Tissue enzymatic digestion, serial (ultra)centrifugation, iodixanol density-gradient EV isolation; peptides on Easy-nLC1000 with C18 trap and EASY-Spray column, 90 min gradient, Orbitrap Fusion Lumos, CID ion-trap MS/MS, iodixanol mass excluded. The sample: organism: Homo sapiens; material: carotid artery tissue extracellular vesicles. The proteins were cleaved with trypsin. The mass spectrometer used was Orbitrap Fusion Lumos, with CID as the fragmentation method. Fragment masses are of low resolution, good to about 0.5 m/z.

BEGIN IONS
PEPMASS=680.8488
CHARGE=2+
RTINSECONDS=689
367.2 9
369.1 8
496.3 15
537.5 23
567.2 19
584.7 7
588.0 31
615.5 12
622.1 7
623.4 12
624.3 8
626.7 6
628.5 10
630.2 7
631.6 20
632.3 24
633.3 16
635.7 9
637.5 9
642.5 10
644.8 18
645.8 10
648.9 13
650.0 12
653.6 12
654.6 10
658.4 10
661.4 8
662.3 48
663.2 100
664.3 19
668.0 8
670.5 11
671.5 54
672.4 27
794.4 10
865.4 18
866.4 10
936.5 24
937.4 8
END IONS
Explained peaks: 367.2 y3, 496.3 b5, 537.5 y10 2+, 567.2 y5, 588.0 y11 2+, 637.5 y12 2+, 663.2 b7-H2O, 671.5 parent-H2O 2+, 794.4 b8, 865.4 y8, 866.4 y8 13C, 936.5 y9, 937.4 y9 13C
Likeliest peptide: SVTHANALTVM(+31.99)GK
Confidence: good
PTMs: dioxidation on M11; Formula: C56H97N17O20S; Calculated monoisotopic mass: 1359.6816 Da; Bonds covered: 7 of 12; Precursor neutral mass: 1359.683 Da